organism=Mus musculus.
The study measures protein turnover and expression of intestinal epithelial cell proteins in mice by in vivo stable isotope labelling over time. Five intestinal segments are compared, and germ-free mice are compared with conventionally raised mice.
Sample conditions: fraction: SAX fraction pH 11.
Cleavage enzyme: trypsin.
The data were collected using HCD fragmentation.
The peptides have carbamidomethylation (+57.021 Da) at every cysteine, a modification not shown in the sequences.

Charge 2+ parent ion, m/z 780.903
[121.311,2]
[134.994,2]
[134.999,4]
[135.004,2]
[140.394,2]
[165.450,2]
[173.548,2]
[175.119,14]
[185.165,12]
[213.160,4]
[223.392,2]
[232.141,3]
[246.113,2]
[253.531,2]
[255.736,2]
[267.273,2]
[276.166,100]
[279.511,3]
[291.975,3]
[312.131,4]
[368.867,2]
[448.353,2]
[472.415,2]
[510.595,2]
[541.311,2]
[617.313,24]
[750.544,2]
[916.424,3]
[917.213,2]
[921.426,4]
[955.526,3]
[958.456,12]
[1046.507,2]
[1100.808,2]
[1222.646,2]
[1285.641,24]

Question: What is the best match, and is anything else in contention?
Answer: IVDGRVVSETNDTR
Posterior probability: 0.99

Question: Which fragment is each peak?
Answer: 175.119 -> y1, 276.166 -> y2, 921.426 -> y8, 617.313 -> y11(2+), 213.160 -> b2, 541.311 -> b5, 955.526 -> b9, 1285.641 -> b12, 185.165 -> a2